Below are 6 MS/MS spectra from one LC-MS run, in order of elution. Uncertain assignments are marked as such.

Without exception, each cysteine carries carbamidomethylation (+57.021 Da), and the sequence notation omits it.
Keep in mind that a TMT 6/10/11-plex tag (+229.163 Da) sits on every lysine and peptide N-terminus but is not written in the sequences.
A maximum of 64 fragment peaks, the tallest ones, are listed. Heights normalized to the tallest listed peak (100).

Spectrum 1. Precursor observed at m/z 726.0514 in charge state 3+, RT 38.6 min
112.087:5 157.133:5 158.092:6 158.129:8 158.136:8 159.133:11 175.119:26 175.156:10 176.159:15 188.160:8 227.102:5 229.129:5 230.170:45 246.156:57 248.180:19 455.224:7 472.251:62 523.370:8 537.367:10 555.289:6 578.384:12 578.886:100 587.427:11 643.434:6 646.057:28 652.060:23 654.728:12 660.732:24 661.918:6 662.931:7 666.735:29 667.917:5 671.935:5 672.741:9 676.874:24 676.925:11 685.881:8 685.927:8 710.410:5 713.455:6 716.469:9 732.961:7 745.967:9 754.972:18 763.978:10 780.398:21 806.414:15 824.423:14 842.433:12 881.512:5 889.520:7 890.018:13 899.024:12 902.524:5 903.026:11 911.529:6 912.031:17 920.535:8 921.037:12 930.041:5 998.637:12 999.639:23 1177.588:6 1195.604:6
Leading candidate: KEKT[Phospho]PATT[Phospho]PEAR, 99%
Precursor error: +0.6 ppm
Explained intensity: 41%
Stretches of unproven order: T4-T8, P9-E10
What each peak is: 578.886 [b4-H3PO4^2+], 472.251 [y4], 246.156 [y2], 230.170 [intact tag], 175.119 [y1], 824.423 [y8-H3PO4], 587.427 [b1], 537.367 [b3^2+], 716.469 [b2], 455.224 [y4-NH3], 662.931 [b6-H3PO4^2+], 158.092 [y1-NH3], 713.455 [b7-H3PO4^2+], 555.289 [y5-H3PO4], 112.087 [imm. R-NH3], 229.129 [y2-NH3]

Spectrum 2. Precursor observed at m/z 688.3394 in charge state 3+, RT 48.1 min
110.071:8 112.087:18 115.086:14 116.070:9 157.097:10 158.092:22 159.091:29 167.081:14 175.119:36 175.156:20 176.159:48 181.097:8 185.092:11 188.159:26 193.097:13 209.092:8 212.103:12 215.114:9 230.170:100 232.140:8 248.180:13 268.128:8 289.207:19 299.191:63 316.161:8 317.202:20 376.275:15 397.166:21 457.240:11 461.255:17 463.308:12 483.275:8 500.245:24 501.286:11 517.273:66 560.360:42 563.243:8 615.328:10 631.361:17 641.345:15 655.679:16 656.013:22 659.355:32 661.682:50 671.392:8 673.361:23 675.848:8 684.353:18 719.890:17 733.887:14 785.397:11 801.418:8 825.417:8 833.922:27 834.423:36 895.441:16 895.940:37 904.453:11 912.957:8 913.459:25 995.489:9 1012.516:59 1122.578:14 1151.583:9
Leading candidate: S[Phospho]PSWQRPNQGVPSTGR, 99%
Precursor error: +0.7 ppm
Explained intensity: 45%
Stretches of unproven order: S3-R6, P7-N8, G10-V11, P12-T14
What each peak is: 230.170 [intact tag], 517.273 [y5], 1012.516 [y10], 175.119 [y1], 834.423 [y15^2+ isotope], 159.091 [imm. W], 833.922 [y15^2+], 500.245 [y5-NH3], 673.361 [y7], 158.092 [y1-NH3], 656.013 [p-H3PO4^3+ isotope], 397.166 [b1], 112.087 [imm. R-NH3], 655.679 [p-H3PO4^3+], 785.397 [y14^2+], 1151.583 [y11-NH3], 995.489 [y10-NH3], 215.114 [y2-NH3], 316.161 [y3-NH3], 825.417 [y15-NH3^2+], 563.243 [b3-H2O], 232.140 [y2], 483.275 [b3-H3PO4], 801.418 [y8]

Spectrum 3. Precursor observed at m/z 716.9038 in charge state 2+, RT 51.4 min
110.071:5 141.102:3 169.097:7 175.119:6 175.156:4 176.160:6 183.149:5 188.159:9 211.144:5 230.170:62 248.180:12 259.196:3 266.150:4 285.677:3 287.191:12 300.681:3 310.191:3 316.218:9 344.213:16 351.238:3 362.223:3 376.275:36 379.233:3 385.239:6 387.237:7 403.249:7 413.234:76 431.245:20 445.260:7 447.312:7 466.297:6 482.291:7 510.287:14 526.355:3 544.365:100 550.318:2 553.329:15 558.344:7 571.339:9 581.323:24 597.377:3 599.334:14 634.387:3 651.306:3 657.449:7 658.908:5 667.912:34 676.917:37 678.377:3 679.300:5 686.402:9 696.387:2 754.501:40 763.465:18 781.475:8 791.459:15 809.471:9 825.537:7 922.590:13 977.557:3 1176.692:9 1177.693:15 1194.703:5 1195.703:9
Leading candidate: GGS[Phospho]PAPLPAK, 99%
Precursor error: +2.6 ppm
Explained intensity: 64%
Stretches of unproven order: none
What each peak is: 544.365 [y3], 413.234 [b3-H3PO4], 230.170 [intact tag], 754.501 [y5], 376.275 [y1], 667.912 [p-H3PO4^2+], 581.323 [b5-H3PO4], 344.213 [b2], 791.459 [b7-H3PO4], 510.287 [b4-H3PO4], 922.590 [y7], 287.191 [b1], 316.218 [a2], 169.097 [internal PA], 657.449 [y4], 825.537 [y6], 447.312 [y2], 183.149 [internal PL-CO], 211.144 [internal PL], 679.300 [b5], 266.150 [internal PAP], 379.233 [internal PAPL], 651.306 [a5], 259.196 [a1], 526.355 [y3-H2O], 678.377 [b6-H3PO4], 141.102 [internal PA-CO]

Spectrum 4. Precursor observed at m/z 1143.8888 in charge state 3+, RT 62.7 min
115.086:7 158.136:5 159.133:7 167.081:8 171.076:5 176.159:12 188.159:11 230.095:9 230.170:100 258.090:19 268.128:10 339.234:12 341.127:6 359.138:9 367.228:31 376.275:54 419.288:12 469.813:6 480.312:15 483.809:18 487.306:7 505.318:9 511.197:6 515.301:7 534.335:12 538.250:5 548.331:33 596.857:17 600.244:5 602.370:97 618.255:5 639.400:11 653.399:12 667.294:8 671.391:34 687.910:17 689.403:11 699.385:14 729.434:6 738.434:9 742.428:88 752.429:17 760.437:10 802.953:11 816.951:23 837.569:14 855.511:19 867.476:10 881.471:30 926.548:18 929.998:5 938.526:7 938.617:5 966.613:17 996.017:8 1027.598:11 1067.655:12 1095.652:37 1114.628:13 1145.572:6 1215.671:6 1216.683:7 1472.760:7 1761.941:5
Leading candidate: HIKEEPLS[Phospho]EEEPCTSTAIAS[Phospho]PEK, 99%
Precursor error: +0.4 ppm
Explained intensity: 80%
Stretches of unproven order: S8-S20
What each peak is: 230.170 [intact tag], 602.370 [y3], 742.428 [y5-H3PO4], 376.275 [y1], 1095.652 [b5], 671.391 [y4-H3PO4], 548.331 [b5^2+], 367.228 [b1], 881.471 [b11-H3PO4^2+], 816.951 [b10-H3PO4^2+], 855.511 [y6-H3PO4], 258.090 [internal PC], 926.548 [y7-H3PO4], 483.809 [b4^2+], 966.613 [b4], 596.857 [b6^2+], 752.429 [b9-H3PO4^2+], 687.910 [b8-H3PO4^2+], 480.312 [b2], 837.569 [b3], 1114.628 [y9-H3PO4], 419.288 [b3^2+], 1067.655 [a5], 653.399 [b7^2+], 339.234 [a1], 1027.598 [y8-H3PO4], 505.318 [y2], 230.095 [internal PC-CO], 359.138 [internal PCT], 487.306 [y2-H2O], 1472.760 [y12-H3PO4], 1216.683 [y10-H3PO4 isotope], 1215.671 [y10-H3PO4], 729.434 [internal IKEE], 341.127 [internal PCT-H2O], 938.617 [a4], 618.255 [internal PCTSTA], 1761.941 [b11-H3PO4], 929.998 [b12-H3PO4^2+]

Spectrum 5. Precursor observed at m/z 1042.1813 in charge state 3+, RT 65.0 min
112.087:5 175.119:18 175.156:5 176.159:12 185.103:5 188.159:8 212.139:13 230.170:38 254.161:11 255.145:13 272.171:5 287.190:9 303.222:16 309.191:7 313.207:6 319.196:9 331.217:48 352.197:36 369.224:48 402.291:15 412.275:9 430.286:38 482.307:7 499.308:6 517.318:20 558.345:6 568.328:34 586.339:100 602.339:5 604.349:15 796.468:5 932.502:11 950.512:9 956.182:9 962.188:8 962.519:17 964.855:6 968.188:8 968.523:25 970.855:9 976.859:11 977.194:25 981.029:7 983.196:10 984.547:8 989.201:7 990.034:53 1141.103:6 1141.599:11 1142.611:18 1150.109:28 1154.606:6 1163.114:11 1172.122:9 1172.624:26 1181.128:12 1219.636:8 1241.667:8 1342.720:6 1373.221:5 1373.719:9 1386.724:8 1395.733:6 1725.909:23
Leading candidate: TVSS[Phospho]PPTS[Phospho]PRPGSAATVSASTSNIIPPR, 65% or TVSSPPT[Phospho]S[Phospho]PRPGSAATVSASTSNIIPPR, 20%
Localization is not certain.
What each peak is (top candidate): 586.339 [b4-H3PO4], 990.034 [y20^2+], 331.217 [b1], 369.224 [y3], 430.286 [b2], 230.170 [intact tag], 352.197 [y3-NH3], 1725.909 [y18], 517.318 [b3], 1142.611 [y11], 175.119 [y1], 303.222 [a1], 402.291 [a2], 255.145 [y2-NH3], 932.502 [y19-H2O^2+], 254.161 [y2-H2O], 1172.122 [y24-H3PO4^2+], 412.275 [b2-H2O], 984.547 [y9], 482.307 [y4], 981.029 [y20-H2O^2+], 499.308 [b3-H2O], 1342.720 [y13], 796.468 [y7], 112.087 [imm. R-NH3], 272.171 [y2]

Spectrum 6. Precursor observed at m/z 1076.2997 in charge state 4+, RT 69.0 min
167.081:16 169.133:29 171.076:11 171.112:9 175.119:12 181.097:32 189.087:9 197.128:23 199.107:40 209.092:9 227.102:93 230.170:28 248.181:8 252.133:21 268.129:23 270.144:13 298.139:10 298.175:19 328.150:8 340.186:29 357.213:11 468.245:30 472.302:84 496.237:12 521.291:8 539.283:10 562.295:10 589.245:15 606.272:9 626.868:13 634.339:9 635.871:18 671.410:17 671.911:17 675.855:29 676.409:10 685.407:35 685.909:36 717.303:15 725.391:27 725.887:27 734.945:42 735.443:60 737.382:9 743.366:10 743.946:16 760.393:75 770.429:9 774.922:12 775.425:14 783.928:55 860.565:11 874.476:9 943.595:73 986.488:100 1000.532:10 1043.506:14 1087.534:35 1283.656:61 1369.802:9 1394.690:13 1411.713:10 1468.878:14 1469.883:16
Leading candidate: SSVKT[Phospho]PETVVPTAPELQPSTSTDQPVTPEPTSQATR, 70% or S[Phospho]SVKTPETVVPTAPELQPSTSTDQPVTPEPTSQATR, 10% or SS[Phospho]VKTPETVVPTAPELQPSTSTDQPVTPEPTSQATR, 5%
Localization is not certain.
What each peak is (top candidate): 986.488 [y9], 227.102 [internal PE], 472.302 [b5-H3PO4^2+], 760.393 [y7], 943.595 [b5-H3PO4], 1283.656 [y12], 735.443 [b10-H3PO4^2+ isotope], 783.928 [b10^2+], 734.945 [b10-H3PO4^2+], 199.107 [internal PT], 685.909 [b9-H3PO4^2+ isotope], 685.407 [b9-H3PO4^2+], 1087.534 [y10], 181.097 [internal PT-H2O], 468.245 [internal PELQ], 169.133 [internal VP-CO], 340.186 [internal PEL], 675.855 [b8-H2O^2+], 230.170 [intact tag], 725.887 [b9-NH3^2+], 725.391 [b9-H2O^2+], 197.128 [internal VP], 252.133 [internal PTA-H2O], 298.175 [internal VPT], 635.871 [b8-H3PO4^2+], 1469.883 [b10-H3PO4 isotope], 589.245 [internal PSTSTD], 1468.878 [b10-H3PO4], 775.425 [b10-H2O^2+ isotope], 1394.690 [y13-NH3], 270.144 [internal PTA], 774.922 [b10-H2O^2+], 175.119 [y1], 496.237 [internal PTAPE], 860.565 [b4], 171.076 [internal ST-H2O], 1411.713 [y13], 562.295 [y5], 298.139 [internal APE], 743.366 [y7-NH3], 209.092 [internal PE-H2O], 634.339 [b7^2+], 1369.802 [b9-H3PO4], 171.112 [internal PT-CO], 189.087 [internal ST], 328.150 [internal PET], 521.291 [b5^2+]

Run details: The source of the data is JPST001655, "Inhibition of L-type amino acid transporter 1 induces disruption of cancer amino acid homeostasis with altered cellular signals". The biological source of the sample is Homo sapiens. Sample details: material: biliary tract cancer cells; strain: KKU-213; time: 30 min; extract: Fe(III)-IMAC phosphopeptide enrichment. The proteins were cleaved with trypsin. Acquired on Q Exactive.